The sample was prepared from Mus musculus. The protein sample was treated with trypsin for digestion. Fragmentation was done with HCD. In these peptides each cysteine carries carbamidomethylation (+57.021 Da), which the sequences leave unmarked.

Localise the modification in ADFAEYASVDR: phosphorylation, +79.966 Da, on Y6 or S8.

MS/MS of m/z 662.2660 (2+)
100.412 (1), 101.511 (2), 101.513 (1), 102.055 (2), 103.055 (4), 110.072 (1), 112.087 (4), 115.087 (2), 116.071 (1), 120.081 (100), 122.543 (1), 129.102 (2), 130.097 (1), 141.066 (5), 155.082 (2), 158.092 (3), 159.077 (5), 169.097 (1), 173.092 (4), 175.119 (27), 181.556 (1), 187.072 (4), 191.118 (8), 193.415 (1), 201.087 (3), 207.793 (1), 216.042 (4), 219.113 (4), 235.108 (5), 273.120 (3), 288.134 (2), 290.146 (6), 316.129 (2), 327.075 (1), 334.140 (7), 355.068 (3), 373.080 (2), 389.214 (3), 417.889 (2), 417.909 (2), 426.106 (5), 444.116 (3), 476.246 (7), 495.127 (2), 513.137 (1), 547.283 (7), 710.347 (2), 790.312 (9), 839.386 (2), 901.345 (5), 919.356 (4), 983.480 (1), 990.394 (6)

The peptide is ADFAEY[Phospho]ASVDR; the site is Y6. Y6 fits y4 at 476.246 and y5 at 547.283; the alternative, S8, fails to.

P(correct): 0.99
Fragment ions:
| m/z | ion |
|---|---|
| 120.081 | imm F |
| 175.119 | y1 |
| 790.312 | y6 |
| 191.118 | int(FA-CO) |
| 476.246 | y4 |
| 547.283 | y5 |
| 334.140 | b3 |
| 290.146 | y2 |
| 990.394 | y8 |
| 159.077 | a2 |
| 901.345 | y7-H2O |
| 426.106 | int(AEY[Phospho]-H2O) |
| 112.087 | imm R-NH3 |
| 216.042 | imm Y(ph) |
| 187.072 | b2 |
| 919.356 | y7 |
| 219.113 | int(FA) |
| 173.092 | int(AE-CO) |
| 273.120 | y2-NH3 |
| 201.087 | int(AE) |
| 389.214 | y3 |
| 355.068 | int(EY[Phospho]-H2O) |
| 158.092 | y1-NH3 |
| 444.116 | int(AEY[Phospho]) |
| 373.080 | int(EY[Phospho]) |
| 102.055 | imm E |
| 316.129 | b3-H2O |